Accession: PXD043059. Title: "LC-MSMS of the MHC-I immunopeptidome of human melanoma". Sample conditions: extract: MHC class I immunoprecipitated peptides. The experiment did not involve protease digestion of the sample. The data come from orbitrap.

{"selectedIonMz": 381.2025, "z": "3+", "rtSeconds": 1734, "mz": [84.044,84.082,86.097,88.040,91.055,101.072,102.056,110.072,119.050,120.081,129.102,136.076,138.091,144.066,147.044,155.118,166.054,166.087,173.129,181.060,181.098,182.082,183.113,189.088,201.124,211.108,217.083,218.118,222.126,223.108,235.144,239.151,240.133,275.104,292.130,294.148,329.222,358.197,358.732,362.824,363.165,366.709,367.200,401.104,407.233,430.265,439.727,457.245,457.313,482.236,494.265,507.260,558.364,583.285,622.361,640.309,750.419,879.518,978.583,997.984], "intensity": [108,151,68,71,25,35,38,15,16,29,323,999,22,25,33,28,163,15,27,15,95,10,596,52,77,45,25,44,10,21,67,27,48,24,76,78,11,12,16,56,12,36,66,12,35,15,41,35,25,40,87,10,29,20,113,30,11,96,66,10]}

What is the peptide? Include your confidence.
EVYQKSLKM(ox) (confidence 0.99)

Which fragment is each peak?
166.054 = y1, 294.148 = y2, 407.233 = y3, 494.265 = y4, 622.361 = y5, 750.419 = y6, 457.245 = y7++, 430.265 = y4-CH4SO, 558.364 = y5-CH4SO, 366.709 = y6-H2O++, 367.200 = y6-NH3++, 211.108 = b2-H2O, 102.056 = a1, 201.124 = a2, 292.130 = internal YQ, 457.313 = internal KSLK, 507.260 = internal YQKS, 84.044 = immonium E-H2O, 84.082 = immonium K-NH3, 86.097 = immonium L/I, 101.072 = immonium Q, 136.076 = immonium Y

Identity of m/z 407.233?
The identity of the m/z 407.233 peak is y3: the last 3 residues (LKM), charge 1+.

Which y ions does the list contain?
y1, y2, y3, y4, y5, y6 and y7.

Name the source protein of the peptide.
BRCA1-A complex subunit RAP80 (UIMC1, Q96RL1), residues 301 to 309.

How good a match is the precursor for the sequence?
The error is +0.7 ppm relative to the theoretical m/z of 381.2022.